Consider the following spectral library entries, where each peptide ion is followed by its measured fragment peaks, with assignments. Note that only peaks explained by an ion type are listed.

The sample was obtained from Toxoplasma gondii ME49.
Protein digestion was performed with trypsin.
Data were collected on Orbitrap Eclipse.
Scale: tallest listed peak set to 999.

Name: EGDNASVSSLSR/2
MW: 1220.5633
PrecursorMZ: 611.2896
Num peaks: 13
86.10 270 Imm-L/I
102.05 139 a1
159.08 82 a2
175.12 276 y1
230.08 131 DN internal
284.09 90 b3-H2O
462.27 172 y4
469.17 196 b5-H2O
549.30 773 y5
648.37 509 y6
735.40 999 y7
806.44 332 y8
920.48 102 y9
Reliability: confident, 99%

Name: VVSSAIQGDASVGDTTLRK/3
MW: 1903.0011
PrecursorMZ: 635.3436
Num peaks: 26
129.10 134 y1-H2O
147.11 80 y1
171.15 812 a2
187.07 116 DA internal
199.14 398 b2
228.10 373 SSA-H2O internal
246.11 254 SSA internal
358.21 110 y6-H2O²⁺
359.19 178 SSAI internal
618.39 255 y5
665.35 262 y13-H2O²⁺
665.83 368 y13-NH3²⁺
674.34 129 y13²⁺
715.41 522 y6-H2O
730.89 217 y14²⁺
766.41 107 y15²⁺
790.44 562 y7
809.92 137 y16²⁺
853.44 744 y17²⁺
889.52 239 y8
976.54 308 y9
1047.58 313 y10
1162.60 130 y11
1219.63 999 y12
1330.67 240 y13-NH3
1347.70 560 y13
Reliability: confident, 99%